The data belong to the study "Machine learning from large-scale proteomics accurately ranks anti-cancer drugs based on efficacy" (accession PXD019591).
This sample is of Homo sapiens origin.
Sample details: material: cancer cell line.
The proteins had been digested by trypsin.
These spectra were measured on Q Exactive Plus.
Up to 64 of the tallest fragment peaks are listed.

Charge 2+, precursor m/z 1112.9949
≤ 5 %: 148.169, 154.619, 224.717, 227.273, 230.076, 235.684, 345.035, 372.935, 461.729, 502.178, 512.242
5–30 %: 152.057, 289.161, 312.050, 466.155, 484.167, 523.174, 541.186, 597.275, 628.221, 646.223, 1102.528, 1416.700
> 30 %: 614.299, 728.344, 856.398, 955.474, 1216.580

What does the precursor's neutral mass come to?
The expression (m/z − 1.00728) × 2 evaluates to 2223.975 Da.

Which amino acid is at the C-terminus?
It is arginine (R).

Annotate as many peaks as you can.
y2 (289.16) | b5-18 (484.17) | b5 (502.18) | b6-18 (541.19) | y5-17 (597.28) | y5 (614.30) | b7-18 (628.22) | b7 (646.22) | y6 (728.34) | y7 (856.40) | y8 (955.47) | y9 (1102.53) | y10 (1216.58) | y12 (1416.70)

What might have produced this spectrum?
[Gln->pyro-Glu]-QDSSTGSYSINFVQNPNNNR
Confidence in the match: 0.99

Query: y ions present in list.
y2, y5, y6, y7, y8, y9, y10 and y12.

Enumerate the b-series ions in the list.
b5 and b7.

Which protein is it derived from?
Tetratricopeptide repeat protein 1 (TTC1, Q99614), residues 273 to 292.

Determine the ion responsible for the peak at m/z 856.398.
At m/z 856.398: y7, corresponding to the last 7 residues (QNPNNNR), charge 1+.